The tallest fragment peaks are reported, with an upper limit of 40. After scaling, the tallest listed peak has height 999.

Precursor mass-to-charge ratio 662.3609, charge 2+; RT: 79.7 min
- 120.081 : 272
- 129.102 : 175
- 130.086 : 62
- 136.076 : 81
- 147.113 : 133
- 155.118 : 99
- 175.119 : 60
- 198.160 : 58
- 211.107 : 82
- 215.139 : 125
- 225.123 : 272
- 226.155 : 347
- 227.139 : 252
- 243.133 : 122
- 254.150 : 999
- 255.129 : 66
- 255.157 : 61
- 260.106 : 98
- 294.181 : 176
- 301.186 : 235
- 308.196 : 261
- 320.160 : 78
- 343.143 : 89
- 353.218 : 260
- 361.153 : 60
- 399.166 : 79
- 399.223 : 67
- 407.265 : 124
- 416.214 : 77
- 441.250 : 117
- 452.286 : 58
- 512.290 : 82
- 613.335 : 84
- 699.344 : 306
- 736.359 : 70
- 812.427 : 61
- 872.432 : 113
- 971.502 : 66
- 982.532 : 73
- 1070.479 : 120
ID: [Delta:H(2)C(2)]-INVVMQTAFFK (85%) / anything else (15%)
Mods: an acetaldehyde adduct on the N-terminus | Calculated monoisotopic mass: 1322.7057 Da | Matched intensity: 55% | Bond coverage: 8 of 10 | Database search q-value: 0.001 | From protein: Pyruvate ferredoxin/flavodoxin oxidoreductase family protein (TDE_0665, Q73PY0) | Position in protein: 566-576 | Observed mass: 1322.707 Da
Identified fragments:
147.11: y1
294.18: y2
441.25: y3
512.29: y4
613.34: y5
872.43: y7
971.50: y8
254.15: b2
353.22: b3
452.29: b4
812.43: b7
129.10: y1-H2O
130.09: y1-NH3
226.16: a2
260.11: int MQ
320.16: int TAF
343.14: int MQT-H2O
361.15: int MQT
120.08: imm(F)

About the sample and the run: The sample comes from Treponema denticola ATCC 35405. Experimental condition: strain: ATCC 35405. The sample was digested using trypsin. Instrument of acquisition: Q Exactive.